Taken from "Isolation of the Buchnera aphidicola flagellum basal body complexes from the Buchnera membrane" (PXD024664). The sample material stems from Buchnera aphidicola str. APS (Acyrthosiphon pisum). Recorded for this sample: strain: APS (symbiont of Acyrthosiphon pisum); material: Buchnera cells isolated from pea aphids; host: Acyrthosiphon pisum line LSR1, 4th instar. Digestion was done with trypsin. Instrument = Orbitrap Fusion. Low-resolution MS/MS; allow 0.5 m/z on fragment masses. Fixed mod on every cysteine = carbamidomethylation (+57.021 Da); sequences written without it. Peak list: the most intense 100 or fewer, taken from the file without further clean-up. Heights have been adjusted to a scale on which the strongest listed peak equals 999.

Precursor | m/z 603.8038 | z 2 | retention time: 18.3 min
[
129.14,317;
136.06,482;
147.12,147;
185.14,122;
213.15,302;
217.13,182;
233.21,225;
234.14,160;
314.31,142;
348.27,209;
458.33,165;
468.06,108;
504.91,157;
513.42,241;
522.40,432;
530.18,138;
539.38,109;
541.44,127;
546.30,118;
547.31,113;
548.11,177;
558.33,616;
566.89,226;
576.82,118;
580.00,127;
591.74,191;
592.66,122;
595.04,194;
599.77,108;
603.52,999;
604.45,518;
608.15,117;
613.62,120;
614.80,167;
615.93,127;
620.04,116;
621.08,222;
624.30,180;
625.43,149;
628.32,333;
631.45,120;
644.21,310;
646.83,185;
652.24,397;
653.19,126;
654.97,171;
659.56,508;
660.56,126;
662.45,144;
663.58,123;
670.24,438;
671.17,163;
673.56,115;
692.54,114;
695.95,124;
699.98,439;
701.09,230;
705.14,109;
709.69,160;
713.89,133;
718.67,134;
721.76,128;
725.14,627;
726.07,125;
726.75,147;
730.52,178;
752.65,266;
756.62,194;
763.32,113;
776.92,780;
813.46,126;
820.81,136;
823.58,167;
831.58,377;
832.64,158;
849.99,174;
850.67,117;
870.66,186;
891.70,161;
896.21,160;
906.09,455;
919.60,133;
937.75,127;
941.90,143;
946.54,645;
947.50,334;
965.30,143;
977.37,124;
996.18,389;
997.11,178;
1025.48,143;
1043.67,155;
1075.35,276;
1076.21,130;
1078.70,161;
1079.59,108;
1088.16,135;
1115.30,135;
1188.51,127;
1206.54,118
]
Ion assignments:
147.12 → y1 +K
558.33 → y5
659.56 → y6 +T
730.52 → y7 +A
831.58 → y8 +T
946.54 → y9 +D
1043.67 → y10 +P
522.40 → y10++
548.11 → b5
129.14 → y1-H2O
233.21 → a2
348.27 → y3 or a3
595.04 → precursor-H2O++
660.56 → y6 isotope
832.64 → y8 isotope
947.50 → y9 isotope
Shortlist:
* YPDTATPINSK (confidence 0.99)
Modified residues: none
Molecular formula: C53H83N13O19
Calculated mass: 1205.5928 Da
Share of listed intensity explained: 22%
Backbone bonds with an ion: 7 of 10
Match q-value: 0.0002
Measured neutral mass: 1205.593 Da
Residues the ladder does not order: P7-S10